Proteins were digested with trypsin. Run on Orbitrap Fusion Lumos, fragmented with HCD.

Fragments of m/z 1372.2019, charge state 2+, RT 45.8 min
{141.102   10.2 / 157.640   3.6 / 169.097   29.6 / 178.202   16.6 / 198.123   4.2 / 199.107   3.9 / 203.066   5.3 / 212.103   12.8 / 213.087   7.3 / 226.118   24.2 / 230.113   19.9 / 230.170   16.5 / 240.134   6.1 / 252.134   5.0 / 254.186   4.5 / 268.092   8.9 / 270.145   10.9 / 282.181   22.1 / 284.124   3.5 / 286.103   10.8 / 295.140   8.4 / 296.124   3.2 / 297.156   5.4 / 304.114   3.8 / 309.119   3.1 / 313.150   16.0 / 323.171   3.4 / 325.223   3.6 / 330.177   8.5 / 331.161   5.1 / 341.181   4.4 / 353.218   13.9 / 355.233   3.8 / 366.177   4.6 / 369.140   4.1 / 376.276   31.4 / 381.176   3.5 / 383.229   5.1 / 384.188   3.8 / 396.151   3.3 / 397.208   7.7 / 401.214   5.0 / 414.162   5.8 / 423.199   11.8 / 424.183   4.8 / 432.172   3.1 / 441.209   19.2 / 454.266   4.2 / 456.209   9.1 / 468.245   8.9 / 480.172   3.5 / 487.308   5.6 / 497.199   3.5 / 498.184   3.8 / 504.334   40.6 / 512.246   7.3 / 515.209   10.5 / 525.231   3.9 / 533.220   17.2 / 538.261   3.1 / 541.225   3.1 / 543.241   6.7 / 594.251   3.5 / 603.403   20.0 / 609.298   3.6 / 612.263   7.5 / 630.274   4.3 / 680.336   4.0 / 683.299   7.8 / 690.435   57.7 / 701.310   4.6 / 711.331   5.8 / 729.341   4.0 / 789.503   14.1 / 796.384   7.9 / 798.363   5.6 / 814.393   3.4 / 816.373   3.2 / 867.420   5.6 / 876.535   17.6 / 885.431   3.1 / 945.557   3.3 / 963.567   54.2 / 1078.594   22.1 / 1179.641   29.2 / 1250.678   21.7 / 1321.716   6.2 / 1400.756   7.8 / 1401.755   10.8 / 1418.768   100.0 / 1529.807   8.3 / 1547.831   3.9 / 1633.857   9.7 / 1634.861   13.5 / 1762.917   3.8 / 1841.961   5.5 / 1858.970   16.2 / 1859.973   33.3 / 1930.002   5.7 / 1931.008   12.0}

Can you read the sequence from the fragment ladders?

The 2+ precursor ion, m/z 1372.2019, has neutral mass 2742.389 Da.

In the y series, reading runs from the C-terminus and begins at water plus a proton (19.018):
y1 376.276: +357.258 = K(+229.16)
y2 504.334: +128.058 = Q
y3 603.403: +99.069 = V
y4 690.435: +87.032 = S
y5 789.503: +99.068 = V
y6 876.535: +87.032 = S
y7 963.567: +87.032 = S
y8 1078.594: +115.027 = D
y9 1179.641: +101.047 = T
y10 1250.678: +71.037 = A
y11 1321.716: +71.038 = A
y12 1418.768: +97.052 = P
y14 1633.857: +215.089 = a gap, perhaps N + T, or Q + S
y16 1858.970: +225.113 = a gap, perhaps P + Q
y17 1930.002: +71.032 = A
What remains between the final y ion and the whole peptide (MH+)? 813.39 = a gap that this step does not resolve

b series | from N-terminus | start H+ (1.007):
b2 203.066: +202.059 = a gap, perhaps A + M, or D + S
b3 304.114: +101.048 = T
b4 432.172: +128.058 = Q
b5 533.220: +101.048 = T
b6 630.274: +97.054 = P
b7 701.310: +71.036 = A
b8 814.393: +113.083 = L/I
b9 885.431: +71.038 = A

Together the steps give <gap 202.059>TQTPALA<gap 225.113><gap 215.089>PAATDSSVSVQK[+229.1629], with each open stretch written as its mass. Leu and Ile weigh the same, so both are written L.

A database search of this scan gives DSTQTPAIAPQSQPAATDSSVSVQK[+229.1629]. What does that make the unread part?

- DS: calculated 202.059, observed 202.059
- PQ: calculated 225.111, observed 225.113
- SQ: calculated 215.091, observed 215.089
The whole peptide comes to 2742.387 Da, against 2742.389 measured.

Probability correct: 99%
Identified fragments:
internal PA-CO 141.102
internal PA 169.097
internal PQ-CO 198.123
internal TP 199.107
b2 203.066
internal TQ-H2O 212.103
internal PQ 226.118
internal TQ 230.113
whole tag 230.170
internal PAA 240.134
internal TPA-H2O 252.134
internal TPA 270.145
internal PAI 282.181
b3-H2O 286.103
internal PQS-H2O 295.140
internal APQ 297.156
b3 304.114
internal PQS 313.150
internal TQT 331.161
internal PAAT 341.181
internal PAIA 353.218
y1 376.276
internal TPAI 383.229
internal APQS 384.188
b4-H2O 414.162
b4 432.172
internal PQSQ 441.209
internal PAATD 456.209
y2-NH3 487.308
y2 504.334
b5-H2O 515.209
b5 533.220
internal PQSQP 538.261
internal PAATDS 543.241
y3 603.403
internal PQSQPA 609.298
b6-H2O 612.263
b6 630.274
b7-H2O 683.299
y4 690.435
b7 701.310
y5 789.503
b8-H2O 796.384
b8 814.393
b9-H2O 867.420
y6 876.535
b9 885.431
y7-H2O 945.557
y7 963.567
y8 1078.594
y9 1179.641
y10 1250.678
y11 1321.716
y12-H2O 1400.756
y12-H2O M+1 1401.755
y12 1418.768
y13-NH3 1529.807
y14 1633.857
y14 M+1 1634.861
y16 1858.970
y16 M+1 1859.973
y17 1930.002
y17 M+1 1931.008